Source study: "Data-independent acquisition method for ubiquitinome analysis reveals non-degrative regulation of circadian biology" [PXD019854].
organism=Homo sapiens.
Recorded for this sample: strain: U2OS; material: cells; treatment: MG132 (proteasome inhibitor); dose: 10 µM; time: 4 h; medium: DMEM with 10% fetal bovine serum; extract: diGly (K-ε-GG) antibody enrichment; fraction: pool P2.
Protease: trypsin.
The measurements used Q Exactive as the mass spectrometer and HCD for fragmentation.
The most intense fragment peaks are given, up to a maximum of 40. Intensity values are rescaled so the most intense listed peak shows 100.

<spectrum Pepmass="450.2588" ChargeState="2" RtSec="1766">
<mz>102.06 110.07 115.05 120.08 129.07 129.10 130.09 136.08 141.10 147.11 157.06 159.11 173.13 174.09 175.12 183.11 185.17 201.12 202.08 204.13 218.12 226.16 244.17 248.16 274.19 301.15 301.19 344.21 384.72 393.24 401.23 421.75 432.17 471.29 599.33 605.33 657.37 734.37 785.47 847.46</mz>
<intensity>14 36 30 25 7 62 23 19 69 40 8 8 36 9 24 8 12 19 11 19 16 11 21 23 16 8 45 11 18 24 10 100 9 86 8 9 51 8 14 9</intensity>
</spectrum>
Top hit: K(gg)WGLGPK
Probability: 99%
PTMs: a diglycine remnant of ubiquitin on K1 | Molecular formula: C42H66N12O10 | Calculated mass: 898.5025 Da | Precursor error: +0.6 ppm | Matched intensity: 37% | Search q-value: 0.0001 | Protein: H/ACA ribonucleoprotein complex subunit DKC1 (DKC1, O60832) | Protein positions: 379-385 | Observed mass: 898.503 Da | Stretches of unproven order: G3-L4
Fragment matches: 129.10 y(1)-H2O; 130.09 y(1)-NH3; 147.11 y(1); 226.16 y(2)-H2O; 244.17 y(2); 301.19 y(3); 401.23 a(2); 471.29 y(5); 599.33 b(4); 657.37 y(6)